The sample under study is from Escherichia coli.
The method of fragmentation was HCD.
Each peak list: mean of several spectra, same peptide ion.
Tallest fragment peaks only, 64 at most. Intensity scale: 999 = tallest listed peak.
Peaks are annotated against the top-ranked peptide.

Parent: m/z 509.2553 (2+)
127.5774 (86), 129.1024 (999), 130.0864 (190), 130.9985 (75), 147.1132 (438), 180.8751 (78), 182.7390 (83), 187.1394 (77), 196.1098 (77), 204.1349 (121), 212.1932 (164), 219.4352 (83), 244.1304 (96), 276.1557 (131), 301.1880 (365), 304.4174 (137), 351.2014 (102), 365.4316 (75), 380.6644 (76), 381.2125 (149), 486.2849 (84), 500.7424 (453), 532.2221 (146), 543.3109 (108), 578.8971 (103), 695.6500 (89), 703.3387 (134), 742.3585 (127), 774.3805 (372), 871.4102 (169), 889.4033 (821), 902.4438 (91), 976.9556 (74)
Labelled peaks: 147.1132 = y1 | 276.1557 = y2 | 486.2849 = y4 | 543.3109 = y5 | 703.3387 = y6 | 774.3805 = y7 | 889.4033 = y8 | 244.1304 = b2 | 532.2221 = b5 | 742.3585 = b7 | 871.4102 = b8 | 129.1024 = y1-H2O | 130.0864 = y1-NH3 | 500.7424 = precursor-NH3^2
Hits:
* KDAC[+57.0215]GPLEK | 0.99
Molecular formula: C42H72N12O15S; Calculated mass: 1016.4961 Da; Share of listed intensity explained: 67%